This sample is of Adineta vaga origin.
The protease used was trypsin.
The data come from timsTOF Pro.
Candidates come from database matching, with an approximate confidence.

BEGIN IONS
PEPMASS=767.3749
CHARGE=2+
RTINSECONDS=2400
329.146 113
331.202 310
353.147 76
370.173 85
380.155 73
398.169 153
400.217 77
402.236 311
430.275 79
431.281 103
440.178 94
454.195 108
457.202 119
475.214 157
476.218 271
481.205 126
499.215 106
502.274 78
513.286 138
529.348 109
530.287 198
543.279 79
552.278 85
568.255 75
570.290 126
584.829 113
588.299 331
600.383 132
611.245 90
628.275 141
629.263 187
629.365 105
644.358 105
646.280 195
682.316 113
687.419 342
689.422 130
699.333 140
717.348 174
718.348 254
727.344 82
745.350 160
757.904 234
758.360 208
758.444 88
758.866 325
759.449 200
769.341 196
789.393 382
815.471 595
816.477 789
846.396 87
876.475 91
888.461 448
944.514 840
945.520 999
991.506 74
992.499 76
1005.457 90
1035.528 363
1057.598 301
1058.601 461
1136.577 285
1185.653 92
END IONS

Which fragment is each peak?
331.202 [y3], 402.236 [y4], 530.287 [y5], 629.365 [y6], 789.393 [y7], 888.461 [y8], 1035.528 [y9], 1136.577 [y10], 398.169 [b4], 499.215 [b5], 646.280 [b6], 745.350 [b7], 380.155 [b4-H2O], 481.205 [b5-H2O], 628.275 [b6-H2O], 629.263 [b6-NH3], 727.344 [b7-H2O], 370.173 [a4], 758.360 [precursor-H2O++], 758.866 [precursor-NH3++]

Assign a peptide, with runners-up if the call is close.
GPNETFVC(+57.02)VQAPSK
Chance of being right: 99%

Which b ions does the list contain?
b4, b5, b6 and b7.

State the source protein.
Uncharacterized protein (XAT740_LOCUS36369, A0A815NZ65, Adineta ricciae), residues 133 to 146.

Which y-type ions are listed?
y3, y4, y5, y6, y7, y8, y9 and y10.